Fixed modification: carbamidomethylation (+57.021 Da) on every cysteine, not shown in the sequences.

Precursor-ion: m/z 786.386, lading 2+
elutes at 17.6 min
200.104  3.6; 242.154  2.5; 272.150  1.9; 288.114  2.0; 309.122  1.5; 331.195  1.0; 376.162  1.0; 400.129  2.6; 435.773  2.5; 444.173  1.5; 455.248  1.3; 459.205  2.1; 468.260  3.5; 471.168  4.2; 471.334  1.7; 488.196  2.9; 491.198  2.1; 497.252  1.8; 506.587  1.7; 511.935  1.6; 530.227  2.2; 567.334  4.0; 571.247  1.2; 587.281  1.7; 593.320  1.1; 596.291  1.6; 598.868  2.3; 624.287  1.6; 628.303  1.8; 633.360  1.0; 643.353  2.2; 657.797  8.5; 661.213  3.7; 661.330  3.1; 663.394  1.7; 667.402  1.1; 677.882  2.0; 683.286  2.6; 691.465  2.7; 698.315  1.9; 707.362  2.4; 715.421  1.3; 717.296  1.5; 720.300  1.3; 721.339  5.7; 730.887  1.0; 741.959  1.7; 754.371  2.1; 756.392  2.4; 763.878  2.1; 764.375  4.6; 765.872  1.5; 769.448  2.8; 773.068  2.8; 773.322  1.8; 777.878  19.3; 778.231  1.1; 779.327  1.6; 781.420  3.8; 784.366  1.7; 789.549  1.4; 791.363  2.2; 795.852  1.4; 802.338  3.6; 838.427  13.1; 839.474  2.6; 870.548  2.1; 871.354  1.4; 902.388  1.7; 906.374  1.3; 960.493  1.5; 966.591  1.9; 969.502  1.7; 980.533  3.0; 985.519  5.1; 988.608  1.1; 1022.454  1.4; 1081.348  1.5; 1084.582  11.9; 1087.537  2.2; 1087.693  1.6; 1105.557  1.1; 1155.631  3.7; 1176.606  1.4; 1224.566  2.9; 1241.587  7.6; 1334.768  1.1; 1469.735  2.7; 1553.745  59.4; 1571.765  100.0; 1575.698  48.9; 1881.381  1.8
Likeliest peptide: QCQAVFGDVVHPSK - confident, 99%
PTMs: only the fixed ones
Calculated mass: 1570.7562 Da
Share of listed intensity explained: 21%
Measured neutral mass: 1570.757 Da
Stretches of unproven order: Q1-Q3, P12-K14
Matched peaks: 331.195 -> y3, 400.129 -> b3-NH3, 459.205 -> int(CQAV), 468.260 -> y4, 471.168 -> b4-NH3, 488.196 -> b4, 567.334 -> y5, 717.296 -> b6-NH3, 777.878 -> prec-NH3++, 781.420 -> y7, 791.363 -> b7, 838.427 -> y8, 906.374 -> b8, 985.519 -> y9, 1084.582 -> y10, 1155.631 -> y11, 1224.566 -> b11-NH3, 1241.587 -> b11

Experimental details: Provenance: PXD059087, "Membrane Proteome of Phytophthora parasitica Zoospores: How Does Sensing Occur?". The sample under study is from Phytophthora nicotianae. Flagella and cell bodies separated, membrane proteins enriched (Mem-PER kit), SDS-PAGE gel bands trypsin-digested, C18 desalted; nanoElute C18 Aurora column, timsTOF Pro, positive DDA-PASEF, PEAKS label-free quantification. Sample details: material: zoospore flagella membrane fraction; time: zoospore stage; medium: V8 liquid medium, then 2% water agar for 7 days, zoospores released in water; extract: membrane-enriched (Mem-PER), SDS-PAGE gel band in-gel tryptic digest. Proteins were proteolysed with trypsin. The instrument was timsTOF Pro.